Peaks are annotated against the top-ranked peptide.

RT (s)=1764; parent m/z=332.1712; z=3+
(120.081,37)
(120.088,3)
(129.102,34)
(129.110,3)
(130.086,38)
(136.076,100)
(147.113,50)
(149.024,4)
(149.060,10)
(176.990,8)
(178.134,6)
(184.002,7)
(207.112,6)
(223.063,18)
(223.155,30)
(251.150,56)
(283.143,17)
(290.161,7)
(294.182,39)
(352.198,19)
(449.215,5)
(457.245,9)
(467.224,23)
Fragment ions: 147.113 y1 +K, 294.182 y2 +F, 457.245 y3 +Y, 251.150 b2 +HL, 352.198 b3 +T, 467.224 b4 +D, 129.102 y1-H2O, 130.086 y1-NH3, 449.215 b4-H2O, 223.155 a2, 120.081 imm F, 136.076 imm Y
Best match: HLTDAYFK 99%
PTMs: none; Formula: C47H67N11O13; Monoisotopic mass: 993.4920 Da; Error: -0.2 ppm; Matched intensity: 83%; Bonds covered: 6 of 7; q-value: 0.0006; From protein: Large ribosomal subunit protein eL6 (RPL6, Q02878); Residues: 211-218; Species: Homo sapiens; Neutral mass: 993.492 Da

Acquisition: Species of origin: Homo sapiens. Immunoprecipitates run briefly into a 4-20% gel, single band excised, reduced, alkylated, in-gel trypsin digested; nanoLC (C18AQ, 60 min gradient) on Q Exactive, positive ESI, top-10 DDA with HCD. Protein digestion was performed with trypsin. Acquired on Q Exactive with HCD.